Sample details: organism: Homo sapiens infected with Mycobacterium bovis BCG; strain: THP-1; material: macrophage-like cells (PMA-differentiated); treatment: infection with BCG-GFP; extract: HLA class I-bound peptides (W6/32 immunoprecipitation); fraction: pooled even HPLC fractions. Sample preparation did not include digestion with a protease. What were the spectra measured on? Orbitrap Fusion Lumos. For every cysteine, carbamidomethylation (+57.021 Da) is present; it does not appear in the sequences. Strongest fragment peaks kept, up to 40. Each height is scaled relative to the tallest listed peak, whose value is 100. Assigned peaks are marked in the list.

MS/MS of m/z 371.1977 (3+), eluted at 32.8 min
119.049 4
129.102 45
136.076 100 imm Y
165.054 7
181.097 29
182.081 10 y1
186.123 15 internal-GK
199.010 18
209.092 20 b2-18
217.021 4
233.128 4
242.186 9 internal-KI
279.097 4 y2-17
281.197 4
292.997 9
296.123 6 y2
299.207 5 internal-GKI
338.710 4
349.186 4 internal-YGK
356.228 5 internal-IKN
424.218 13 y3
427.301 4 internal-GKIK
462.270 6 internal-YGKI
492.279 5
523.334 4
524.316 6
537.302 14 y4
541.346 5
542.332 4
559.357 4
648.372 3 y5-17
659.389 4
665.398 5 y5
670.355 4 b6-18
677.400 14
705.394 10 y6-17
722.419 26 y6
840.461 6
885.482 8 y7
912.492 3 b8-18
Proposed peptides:
  EPYGKIKNY	0.99
Modifications: none | Mass error: +0.3 ppm | Intensity explained: 61% | Bonds covered: 7 of 8 | Measured neutral mass: 1110.571 Da | Order not fixed by the main ion series: E1-P2